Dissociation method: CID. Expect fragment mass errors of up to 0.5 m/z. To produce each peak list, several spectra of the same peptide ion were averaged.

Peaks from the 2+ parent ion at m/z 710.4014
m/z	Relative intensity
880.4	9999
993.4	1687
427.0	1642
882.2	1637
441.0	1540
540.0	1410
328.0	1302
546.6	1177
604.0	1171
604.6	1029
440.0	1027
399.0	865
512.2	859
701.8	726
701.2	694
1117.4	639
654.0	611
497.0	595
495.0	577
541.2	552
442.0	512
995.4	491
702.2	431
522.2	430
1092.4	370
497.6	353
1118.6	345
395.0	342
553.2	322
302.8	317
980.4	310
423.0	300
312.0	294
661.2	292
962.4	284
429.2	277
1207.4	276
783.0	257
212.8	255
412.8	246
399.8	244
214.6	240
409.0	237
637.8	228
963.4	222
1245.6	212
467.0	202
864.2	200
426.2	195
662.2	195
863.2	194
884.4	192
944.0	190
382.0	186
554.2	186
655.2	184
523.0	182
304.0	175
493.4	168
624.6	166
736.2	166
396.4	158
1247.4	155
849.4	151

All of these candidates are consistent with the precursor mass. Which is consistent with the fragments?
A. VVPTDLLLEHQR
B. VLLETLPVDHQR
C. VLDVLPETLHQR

Choose C, VLDVLPETLHQR. Matched b and y ions stand at 7 for A, 11 for B and 22 for C.

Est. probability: 99%
What each peak is: {"y2": 302.8, "y3": 440.0, "y4": 553.2, "y5": 654.0, "y7": 880.4, "y7²⁺": 441.0, "y8": 993.4, "y9": 1092.4, "y9²⁺": 546.6, "y10": 1207.4, "y10²⁺": 604.0, "b2": 212.8, "b3": 328.0, "b4": 427.0, "b5": 540.0, "b9": 980.4, "b10": 1117.4, "b11": 1245.6, "y3-NH3": 423.0, "b4-H2O": 409.0, "b5-H2O": 522.2, "b9-H2O": 962.4, "a4": 399.0, "a5": 512.2, "precursor-H2O²⁺": 701.2, "b9-H2O+i": 963.4, "b10+i": 1118.6}